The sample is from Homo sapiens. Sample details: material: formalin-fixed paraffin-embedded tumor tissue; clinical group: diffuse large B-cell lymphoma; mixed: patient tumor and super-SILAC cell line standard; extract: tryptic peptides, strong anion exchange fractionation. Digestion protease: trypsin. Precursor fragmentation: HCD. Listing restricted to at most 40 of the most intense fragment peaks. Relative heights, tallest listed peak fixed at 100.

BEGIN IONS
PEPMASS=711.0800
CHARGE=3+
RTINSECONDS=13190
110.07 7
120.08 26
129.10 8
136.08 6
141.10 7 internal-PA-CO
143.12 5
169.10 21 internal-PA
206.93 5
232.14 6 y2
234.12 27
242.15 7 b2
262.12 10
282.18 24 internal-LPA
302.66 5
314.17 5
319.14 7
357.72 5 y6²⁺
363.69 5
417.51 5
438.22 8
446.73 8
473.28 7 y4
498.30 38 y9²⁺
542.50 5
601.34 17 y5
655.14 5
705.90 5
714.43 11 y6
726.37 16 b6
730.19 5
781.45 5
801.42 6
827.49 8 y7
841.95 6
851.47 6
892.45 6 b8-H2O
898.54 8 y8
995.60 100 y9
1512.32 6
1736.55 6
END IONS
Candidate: QIIQQN(+0.98)PSLLPALLQQIGR
P(correct): 50%
Competing matches: QIIQ(+0.98)QNPSLLPALLQQIGR 25%; QIIQQ(+0.98)NPSLLPALLQQIGR 20%; Q(+0.98)IIQQNPSLLPALLQQIGR 5%